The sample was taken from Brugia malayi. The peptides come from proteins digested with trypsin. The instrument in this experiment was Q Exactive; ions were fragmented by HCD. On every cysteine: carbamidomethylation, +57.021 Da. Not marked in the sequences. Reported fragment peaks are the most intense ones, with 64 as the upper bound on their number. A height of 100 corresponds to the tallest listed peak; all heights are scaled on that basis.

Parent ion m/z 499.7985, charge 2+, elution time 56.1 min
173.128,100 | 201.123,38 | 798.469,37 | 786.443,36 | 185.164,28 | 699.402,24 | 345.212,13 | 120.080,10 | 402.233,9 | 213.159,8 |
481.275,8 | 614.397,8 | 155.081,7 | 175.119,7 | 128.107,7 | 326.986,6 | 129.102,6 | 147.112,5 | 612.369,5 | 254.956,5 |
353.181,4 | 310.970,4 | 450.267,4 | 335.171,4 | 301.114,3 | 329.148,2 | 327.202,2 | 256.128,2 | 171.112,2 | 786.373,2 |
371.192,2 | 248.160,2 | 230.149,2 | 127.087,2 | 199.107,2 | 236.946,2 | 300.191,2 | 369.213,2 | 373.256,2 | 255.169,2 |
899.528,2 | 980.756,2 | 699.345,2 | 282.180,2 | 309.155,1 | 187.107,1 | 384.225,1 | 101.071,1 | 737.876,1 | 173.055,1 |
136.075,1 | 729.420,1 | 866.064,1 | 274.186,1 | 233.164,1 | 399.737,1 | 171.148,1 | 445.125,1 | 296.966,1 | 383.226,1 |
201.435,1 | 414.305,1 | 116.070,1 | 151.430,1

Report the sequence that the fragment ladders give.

The precursor is at m/z 499.7985, its charge is 2+, and its neutral mass is 997.582 Da.

Series: y; read from: C-terminus; start: water plus a proton (19.018):
y1 147.112: +128.094 = K
y2 248.160: +101.048 = T
y3 345.212: +97.052 = P
y4 402.233: +57.021 = G
y6 612.369: +210.136 = perhaps L/I + P (order unknown)
y7 699.402: +87.033 = S
y8 798.469: +99.067 = V
Intact peptide (MH+) less the final y ion: 200.12 = perhaps L/I + S, or T + V (order unknown)

The b ladder begins at 1.007 (a proton) and is read from the N-terminus:
b2 201.123: +200.116 = perhaps L/I + S, or T + V (order unknown)
b3 300.191: +99.068 = V

Reading, N- to C-terminus: {200.116}VS{210.136}GPTK (unresolved stretches are given as masses).

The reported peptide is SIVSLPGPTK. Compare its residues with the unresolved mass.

SI weighs 200.116, for the gap of 200.116.
LP weighs 210.137, for the gap of 210.136.
The peptide's calculated mass is 997.581 Da.

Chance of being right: 0.99
What each peak is: {"a2+": 173.13, "b2+": 201.12, "y8+": 798.47, "internal IV-CO": 185.16, "y7+": 699.40, "y3+": 345.21, "y4+": 402.23, "internal IV": 213.16, "y5-H2O+": 481.28, "internal PG": 155.08, "y1-H2O+": 129.10, "y1+": 147.11, "y6+": 612.37, "internal PGPT": 353.18, "y3-H2O+": 327.20, "internal GPT": 256.13, "internal PT-CO": 171.11, "y2+": 248.16, "y2-H2O+": 230.15, "internal PG-CO": 127.09, "internal PT": 199.11, "b3+": 300.19, "b4-H2O+": 369.21, "b3-H2O+": 282.18, "internal VS": 187.11, "y4-H2O+": 384.23, "y8++": 399.74}